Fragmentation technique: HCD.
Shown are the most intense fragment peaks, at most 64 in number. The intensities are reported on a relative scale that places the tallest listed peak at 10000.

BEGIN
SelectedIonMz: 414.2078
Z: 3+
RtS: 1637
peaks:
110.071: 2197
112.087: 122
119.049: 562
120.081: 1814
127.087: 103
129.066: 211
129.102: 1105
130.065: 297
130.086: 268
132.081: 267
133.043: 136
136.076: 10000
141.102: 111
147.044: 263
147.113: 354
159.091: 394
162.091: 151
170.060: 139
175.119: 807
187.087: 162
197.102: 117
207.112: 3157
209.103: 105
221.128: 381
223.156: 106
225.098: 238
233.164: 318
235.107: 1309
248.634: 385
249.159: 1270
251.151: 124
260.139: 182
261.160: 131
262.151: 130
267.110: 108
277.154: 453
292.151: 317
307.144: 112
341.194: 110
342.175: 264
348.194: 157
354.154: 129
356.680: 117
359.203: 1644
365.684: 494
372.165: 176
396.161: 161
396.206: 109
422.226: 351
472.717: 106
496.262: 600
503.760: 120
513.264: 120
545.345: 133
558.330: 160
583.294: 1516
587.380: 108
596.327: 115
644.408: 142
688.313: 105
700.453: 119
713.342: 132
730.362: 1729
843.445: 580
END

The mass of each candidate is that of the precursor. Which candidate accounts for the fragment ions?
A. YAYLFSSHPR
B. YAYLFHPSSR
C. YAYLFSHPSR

C fits best.

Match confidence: 99%
Fragment matches: imm Y = 136.076, a2 = 207.112, imm H = 110.071, imm F = 120.081, y6 = 730.362, y3 = 359.203, y5 = 583.294, b2 = 235.107, internal-YL-CO = 249.159, y1 = 175.119, y4 = 496.262, y7 = 843.445, y6^2+ = 365.684, internal-YL = 277.154, y4^2+ = 248.634, y7^2+ = 422.226, internal-LF-CO = 233.164, y5^2+ = 292.151, y3-NH3 = 342.175, internal-SH = 225.098, internal-FSH = 372.165, internal-AYL = 348.194, y6-NH3 = 713.342, internal-LF = 261.160, y2 = 262.151, internal-FSH-H2O = 354.154, imm R-NH3 = 112.087, y8^2+ = 503.760, internal-SH-CO = 197.102, y6-H2O^2+ = 356.680, y3-H2O = 341.194